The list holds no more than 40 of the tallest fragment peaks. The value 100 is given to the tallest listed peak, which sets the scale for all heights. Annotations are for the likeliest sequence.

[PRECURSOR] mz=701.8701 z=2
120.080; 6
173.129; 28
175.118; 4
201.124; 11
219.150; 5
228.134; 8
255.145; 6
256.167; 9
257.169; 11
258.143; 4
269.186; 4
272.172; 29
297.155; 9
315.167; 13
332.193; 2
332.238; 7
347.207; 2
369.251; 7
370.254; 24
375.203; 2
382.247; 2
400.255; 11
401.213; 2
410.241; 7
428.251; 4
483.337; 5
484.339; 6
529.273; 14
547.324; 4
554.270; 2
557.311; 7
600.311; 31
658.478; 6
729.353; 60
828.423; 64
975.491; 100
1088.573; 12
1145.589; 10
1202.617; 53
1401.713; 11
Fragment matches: y1 = 175.118, y2 = 272.172, y3 = 401.213, y5 = 529.273, y6 = 600.311, y7 = 729.353, y8 = 828.423, y9 = 975.491, y10 = 1088.573, y11 = 1145.589, y12 = 1202.617, b2 = 201.124, b3 = 258.143, b4 = 315.167, b5 = 428.251, y2-NH3 = 255.145, b4-H2O = 297.155, b5-H2O = 410.241, b6-H2O = 557.311, a2 = 173.129, a5 = 400.255, int LGG = 228.134, int GGLF = 375.203, immonium F = 120.080
Assignment: SLGGLFVEAGAEPR, secure
Theoretical neutral mass: 1401.7252 Da | Precursor error: +0.3 ppm | Share of listed intensity explained: 82% | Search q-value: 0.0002 | Residues the ladder does not order: S1-L2, G10-A11

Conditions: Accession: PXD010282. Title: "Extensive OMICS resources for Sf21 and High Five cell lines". The study's record names Spodoptera frugiperda and Trichoplusia ni. Recorded for this sample: strain: High Five; material: cells; extract: tryptic peptides, high pH reversed-phase prefractionated; method: MaxQuant Andromeda peak list, HCD FTMS. Protease used: trypsin. Fragment m/z values are singly charged equivalents where a charge could be assigned, and as recorded otherwise.